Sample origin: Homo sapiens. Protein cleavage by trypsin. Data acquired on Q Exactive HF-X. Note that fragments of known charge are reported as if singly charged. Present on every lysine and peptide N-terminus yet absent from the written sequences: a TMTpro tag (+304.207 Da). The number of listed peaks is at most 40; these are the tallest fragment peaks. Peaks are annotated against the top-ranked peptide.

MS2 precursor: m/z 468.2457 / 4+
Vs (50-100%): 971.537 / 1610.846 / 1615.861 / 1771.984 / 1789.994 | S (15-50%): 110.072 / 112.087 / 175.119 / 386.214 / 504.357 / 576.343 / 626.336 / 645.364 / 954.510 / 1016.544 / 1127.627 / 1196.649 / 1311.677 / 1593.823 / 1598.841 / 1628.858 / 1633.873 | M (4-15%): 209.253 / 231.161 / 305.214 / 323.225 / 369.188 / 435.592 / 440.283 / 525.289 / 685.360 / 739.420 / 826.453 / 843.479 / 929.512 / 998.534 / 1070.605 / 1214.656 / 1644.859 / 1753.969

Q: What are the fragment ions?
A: 112.09 Imm-R-NH3, 175.12 y1, 231.16 b1 2+, 305.21 intact tag, 369.19 y3-NH3, 386.21 y3, 525.29 y4-NH3, 576.34 b2, 626.34 y5-NH3, 645.36 b3-H3PO4, 739.42 y6-NH3, 826.45 y7-NH3, 843.48 y7, 929.51 b7-H3PO4, 954.51 y9-NH3, 971.54 y9, 1016.54 b8-H3PO4, 1070.61 y10, 1127.63 y11, 1196.65 y12-H3PO4, 1311.68 y13-H3PO4

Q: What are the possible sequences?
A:
  RDS(+79.97)GVGASLTRPNR (almost certain)

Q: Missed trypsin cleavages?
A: Missed cleavages: 1; C-terminal to R1.

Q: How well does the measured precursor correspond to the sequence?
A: The error is -0.3 ppm relative to the theoretical m/z of 468.2458.

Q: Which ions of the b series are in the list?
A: b1 and b2.

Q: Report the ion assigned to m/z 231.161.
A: The ion b1 2+ accounts for m/z 231.161: the first residue (R), charge 2+.